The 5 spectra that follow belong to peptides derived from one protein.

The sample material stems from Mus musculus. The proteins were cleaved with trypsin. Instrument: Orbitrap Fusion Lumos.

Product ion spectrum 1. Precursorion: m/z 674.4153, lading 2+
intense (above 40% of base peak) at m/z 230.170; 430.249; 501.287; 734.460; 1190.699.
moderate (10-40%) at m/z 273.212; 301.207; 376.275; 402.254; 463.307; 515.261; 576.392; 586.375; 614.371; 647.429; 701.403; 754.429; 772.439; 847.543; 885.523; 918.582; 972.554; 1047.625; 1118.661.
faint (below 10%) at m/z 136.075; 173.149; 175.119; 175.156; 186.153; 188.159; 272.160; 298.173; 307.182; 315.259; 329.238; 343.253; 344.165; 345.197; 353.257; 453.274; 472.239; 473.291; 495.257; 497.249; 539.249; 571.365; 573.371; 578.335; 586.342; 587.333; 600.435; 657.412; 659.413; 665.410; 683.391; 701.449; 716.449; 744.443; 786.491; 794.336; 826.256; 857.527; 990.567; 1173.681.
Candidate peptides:
1. (+229.16)-AEAISALSK(+229.16) (prob. 99%)
Assignments:
230.170 → tag ion
272.160 → internal AIS
273.212 → a1
301.207 → b1
376.275 → y1
402.254 → a2
430.249 → b2
463.307 → y2
473.291 → a3
501.287 → b3
576.392 → y3
586.375 → a4
614.371 → b4
647.429 → y4
665.410 → prec-H2O++
683.391 → b5-H2O
701.403 → b5
716.449 → y5-H2O
734.460 → y5
744.443 → a6
754.429 → b6-H2O
772.439 → b6
847.543 → y6
857.527 → a7
885.523 → b7
918.582 → y7
972.554 → b8
1047.625 → y8

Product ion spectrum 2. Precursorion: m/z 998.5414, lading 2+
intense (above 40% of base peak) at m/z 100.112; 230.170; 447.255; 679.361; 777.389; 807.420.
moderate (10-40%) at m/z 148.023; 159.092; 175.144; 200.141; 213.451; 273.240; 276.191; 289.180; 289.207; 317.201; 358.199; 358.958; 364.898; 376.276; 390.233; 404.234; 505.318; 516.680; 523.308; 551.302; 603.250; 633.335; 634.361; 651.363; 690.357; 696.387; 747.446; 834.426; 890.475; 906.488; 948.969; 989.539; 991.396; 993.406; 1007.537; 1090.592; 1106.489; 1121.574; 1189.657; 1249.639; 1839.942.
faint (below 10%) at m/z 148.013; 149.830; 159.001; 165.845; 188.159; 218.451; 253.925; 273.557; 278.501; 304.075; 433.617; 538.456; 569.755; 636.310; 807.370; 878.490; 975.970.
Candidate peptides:
1. (+229.16)-SSFQQVTNQLEEK(+229.16) (prob. 99%)
Assignments:
230.170 → tag ion
289.207 → a1
317.201 → b1
376.276 → y1
404.234 → b2
505.318 → y2
523.308 → a3
551.302 → b3
634.361 → y3
651.363 → a4
679.361 → b4
747.446 → y4
807.420 → b5
878.490 → a6
906.488 → b6
989.539 → y6
1007.537 → b7
1090.592 → y7
1121.574 → b8
1189.657 → y8
1249.639 → b9

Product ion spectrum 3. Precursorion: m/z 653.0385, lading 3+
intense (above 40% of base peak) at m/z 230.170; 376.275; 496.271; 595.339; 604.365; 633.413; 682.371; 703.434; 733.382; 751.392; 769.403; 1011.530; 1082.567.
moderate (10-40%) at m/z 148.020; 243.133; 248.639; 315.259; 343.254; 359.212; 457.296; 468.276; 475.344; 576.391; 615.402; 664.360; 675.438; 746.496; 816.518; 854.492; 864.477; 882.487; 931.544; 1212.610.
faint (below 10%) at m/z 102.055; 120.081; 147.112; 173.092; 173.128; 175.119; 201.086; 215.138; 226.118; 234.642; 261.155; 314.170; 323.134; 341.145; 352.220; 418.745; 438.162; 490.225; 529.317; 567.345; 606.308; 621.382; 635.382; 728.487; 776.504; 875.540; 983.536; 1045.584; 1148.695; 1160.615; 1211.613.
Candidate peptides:
1. (+229.16)-EHVSSLEAELGTVK(+229.16) (prob. 99%)
Assignments:
102.055 → imm E
173.092 → internal EA-CO
201.086 → internal EA
215.138 → internal LE-CO
230.170 → tag ion
243.133 → internal LE
248.639 → b2++
314.170 → internal LEA
359.212 → b1
376.275 → y1
468.276 → a2
475.344 → y2
496.271 → b2
567.345 → a3
576.391 → y3
595.339 → b3
606.308 → b9++
615.402 → y4-H2O
633.413 → y4
664.360 → b4-H2O
682.371 → b4
728.487 → y5-H2O
746.496 → y5
751.392 → b5-H2O
769.403 → b5
854.492 → a6
864.477 → b6-H2O
875.540 → y6
882.487 → b6
983.536 → a7
1011.530 → b7
1082.567 → b8
1211.613 → b9

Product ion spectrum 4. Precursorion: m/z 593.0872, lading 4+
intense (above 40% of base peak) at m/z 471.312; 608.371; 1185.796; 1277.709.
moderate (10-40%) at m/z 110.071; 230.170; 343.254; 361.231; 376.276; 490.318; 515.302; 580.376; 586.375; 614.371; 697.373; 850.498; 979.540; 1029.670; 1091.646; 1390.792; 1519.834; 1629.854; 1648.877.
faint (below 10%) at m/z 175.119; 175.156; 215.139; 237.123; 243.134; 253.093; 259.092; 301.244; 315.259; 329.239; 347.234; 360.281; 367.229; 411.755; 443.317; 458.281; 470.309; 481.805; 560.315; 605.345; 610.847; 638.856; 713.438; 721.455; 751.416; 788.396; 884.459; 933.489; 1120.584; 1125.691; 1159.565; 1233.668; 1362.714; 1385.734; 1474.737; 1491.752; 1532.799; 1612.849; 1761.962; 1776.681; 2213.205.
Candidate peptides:
1. (+229.16)-LQHLEELGEEK(+229.16)DNK(+229.16) (prob. 99%)
Assignments:
110.071 → imm H
215.139 → internal LE-CO
230.170 → tag ion
243.134 → internal LE
259.092 → internal EE
315.259 → a1
343.254 → b1
361.231 → b4++
376.276 → y1
443.317 → a2
471.312 → b2
481.805 → y4++
490.318 → y2
580.376 → a3
605.345 → y3
608.371 → b3
610.847 → y6++
721.455 → b4
751.416 → y9-H2O++
850.498 → b5
979.540 → b6
1091.646 → y5
1277.709 → y7
1390.792 → y8
1519.834 → y9
1648.877 → y10
1761.962 → y11

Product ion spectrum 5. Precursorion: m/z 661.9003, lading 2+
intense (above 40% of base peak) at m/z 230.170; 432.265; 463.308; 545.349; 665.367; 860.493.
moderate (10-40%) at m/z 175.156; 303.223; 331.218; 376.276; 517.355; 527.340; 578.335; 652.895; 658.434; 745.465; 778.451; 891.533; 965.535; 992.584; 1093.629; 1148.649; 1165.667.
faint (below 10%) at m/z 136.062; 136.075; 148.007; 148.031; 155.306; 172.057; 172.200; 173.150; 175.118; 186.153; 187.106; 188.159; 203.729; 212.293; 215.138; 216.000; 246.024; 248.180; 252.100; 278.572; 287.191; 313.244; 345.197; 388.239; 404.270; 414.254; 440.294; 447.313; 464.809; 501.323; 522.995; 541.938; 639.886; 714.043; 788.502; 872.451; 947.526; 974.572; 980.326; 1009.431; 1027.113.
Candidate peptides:
1. (+229.16)-TTLISDSK(+229.16) (prob. 99%)
Assignments:
215.138 → internal TL
230.170 → tag ion
303.223 → a1
331.218 → b1
376.276 → y1
404.270 → a2
414.254 → b2-H2O
432.265 → b2
463.308 → y2
517.355 → a3
527.340 → b3-H2O
545.349 → b3
578.335 → y3
652.895 → prec-H2O++
658.434 → b4
665.367 → y4
745.465 → b5
778.451 → y5
860.493 → b6
891.533 → y6
947.526 → b7
974.572 → y7-H2O
992.584 → y7

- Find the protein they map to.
  Golgin subfamily A member 4 (Golga4, Q91VW5).